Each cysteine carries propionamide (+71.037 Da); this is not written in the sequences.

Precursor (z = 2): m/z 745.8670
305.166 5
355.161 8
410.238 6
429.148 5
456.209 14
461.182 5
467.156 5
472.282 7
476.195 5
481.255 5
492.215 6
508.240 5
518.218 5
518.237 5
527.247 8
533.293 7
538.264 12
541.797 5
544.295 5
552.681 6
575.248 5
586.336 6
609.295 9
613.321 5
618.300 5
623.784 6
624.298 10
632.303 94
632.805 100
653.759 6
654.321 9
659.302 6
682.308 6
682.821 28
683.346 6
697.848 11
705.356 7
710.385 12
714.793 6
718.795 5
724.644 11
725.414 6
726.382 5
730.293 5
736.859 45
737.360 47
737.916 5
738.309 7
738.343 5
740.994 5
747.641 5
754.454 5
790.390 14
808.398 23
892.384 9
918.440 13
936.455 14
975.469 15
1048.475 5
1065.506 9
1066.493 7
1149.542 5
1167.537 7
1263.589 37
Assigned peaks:
538.26,y4
609.30,y5
737.36,y6
808.40,y7
936.46,y8
1065.51,y9
632.30,y11 2+
790.39,y7-H2O
918.44,y8-H2O
1048.48,y9-NH3
623.78,y11-NH3 2+
736.86,p-H2O 2+
456.21,internal-PTEQ
527.25,internal-PTEQA
632.81,y11 2+ iso1
Peptide: QVPTEQAQAYAER
ID confidence: secure
Modifications: none
Chemical formula: C63H99N19O23
Precursor mass error: +2.2 ppm
Protein: Ras-related protein Rab-40B (RAB40B, Q12829)
Location: 135-147

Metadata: The sample was prepared from Homo sapiens. Conditions of this sample: material: cerebral cortex; clinical group: chronic traumatic encephalopathy; extract: sarkosyl-insoluble fraction. Digestion: trypsin. Instrument = timsTOF Pro.